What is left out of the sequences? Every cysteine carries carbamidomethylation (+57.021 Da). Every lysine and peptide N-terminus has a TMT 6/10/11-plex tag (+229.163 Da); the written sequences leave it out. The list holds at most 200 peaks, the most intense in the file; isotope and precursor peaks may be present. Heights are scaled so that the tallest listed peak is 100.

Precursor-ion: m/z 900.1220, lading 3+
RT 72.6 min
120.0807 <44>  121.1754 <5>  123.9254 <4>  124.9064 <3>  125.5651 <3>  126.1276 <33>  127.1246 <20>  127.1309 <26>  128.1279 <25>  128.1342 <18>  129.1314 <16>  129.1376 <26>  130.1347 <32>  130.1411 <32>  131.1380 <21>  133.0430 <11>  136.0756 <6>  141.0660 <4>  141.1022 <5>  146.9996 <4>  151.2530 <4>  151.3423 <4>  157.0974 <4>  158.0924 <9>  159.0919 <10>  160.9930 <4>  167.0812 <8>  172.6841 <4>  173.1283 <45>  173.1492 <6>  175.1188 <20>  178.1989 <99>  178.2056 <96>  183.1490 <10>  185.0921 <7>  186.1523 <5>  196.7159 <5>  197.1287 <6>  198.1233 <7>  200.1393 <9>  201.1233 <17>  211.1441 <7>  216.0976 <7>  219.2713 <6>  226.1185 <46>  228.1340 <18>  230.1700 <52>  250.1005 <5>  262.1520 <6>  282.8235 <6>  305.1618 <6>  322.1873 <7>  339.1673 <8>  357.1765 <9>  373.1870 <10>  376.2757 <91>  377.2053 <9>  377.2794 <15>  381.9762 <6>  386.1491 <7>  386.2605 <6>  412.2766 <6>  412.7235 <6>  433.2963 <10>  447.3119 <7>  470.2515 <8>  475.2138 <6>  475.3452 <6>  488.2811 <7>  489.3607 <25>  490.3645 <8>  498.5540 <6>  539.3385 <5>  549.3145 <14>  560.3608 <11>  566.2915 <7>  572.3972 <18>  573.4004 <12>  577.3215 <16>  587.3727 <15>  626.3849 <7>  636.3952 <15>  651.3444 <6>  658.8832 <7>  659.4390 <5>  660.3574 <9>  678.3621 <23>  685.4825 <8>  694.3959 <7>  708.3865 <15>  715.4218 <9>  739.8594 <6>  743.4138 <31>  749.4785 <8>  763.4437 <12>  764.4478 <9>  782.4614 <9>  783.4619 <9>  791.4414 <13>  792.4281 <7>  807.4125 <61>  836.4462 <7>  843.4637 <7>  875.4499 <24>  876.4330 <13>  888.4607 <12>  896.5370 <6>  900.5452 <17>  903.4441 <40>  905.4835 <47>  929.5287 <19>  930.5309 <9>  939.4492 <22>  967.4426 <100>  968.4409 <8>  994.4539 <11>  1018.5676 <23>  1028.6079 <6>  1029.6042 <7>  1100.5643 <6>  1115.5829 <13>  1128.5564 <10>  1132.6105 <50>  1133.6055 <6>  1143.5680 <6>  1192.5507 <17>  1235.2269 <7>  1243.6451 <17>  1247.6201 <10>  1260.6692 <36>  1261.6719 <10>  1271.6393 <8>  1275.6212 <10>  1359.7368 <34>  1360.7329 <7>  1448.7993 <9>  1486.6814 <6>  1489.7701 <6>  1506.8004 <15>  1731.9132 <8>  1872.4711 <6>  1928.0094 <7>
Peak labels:
175.12: y1
322.19: y2
549.31: y4
791.44: y6
905.48: y7
1018.57: y8
1132.61: y9
1260.67: y10
1359.74: y11
1506.80: y12
1731.91: y14
377.21: b1
577.32: b3
807.41: b5
967.44: b6
1192.55: b8
158.09: y1-NH3
305.16: y2-NH3
888.46: y7-NH3
1115.58: y9-NH3
1243.65: y10-NH3
1489.77: y12-NH3
412.28: b2-CH4SO
660.36: b4-H2O
743.41: b5-CH4SO
903.44: b6-CH4SO
1128.56: b8-CH4SO
1275.62: b9-CH4SO
939.45: a6
339.17: NIE-H2O internal
357.18: NIE internal
373.19: PQF internal
386.15: CPQ internal
120.08: immonium F
133.04: immonium C(cam)
230.17: tag ion
126.13: reporter
127.12: reporter
127.13: reporter
128.13: reporter
128.13: reporter
129.13: reporter
129.14: reporter
130.13: reporter
130.14: reporter
131.14: reporter
968.44: b6 iso1
1133.61: y9 iso1
1261.67: y10 iso1
1360.73: y11 iso1
ID: M[Oxidation]VTTECPQFVQNINIENLFR (confidence 99%)
Elemental formula: C115[13C]4H189N30[15N]O36S2 | Bonds covered: 14 of 19 | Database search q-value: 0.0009 | From protein: Protein S100-A8 (S100a8, P27005) | Neutral mass: 2697.344 Da

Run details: Material from Mus musculus was analysed. Recorded for this sample: run type: fraction series; material: liver; genotype: Hlcs floxed; time: 24 h fasted; tmt mix: eGFP-injected control and iCre-injected Hlcs liver knockout; fraction: 7. Proteins were digested with trypsin. Mass spectrometer Orbitrap Fusion Lumos, fragmentation HCD.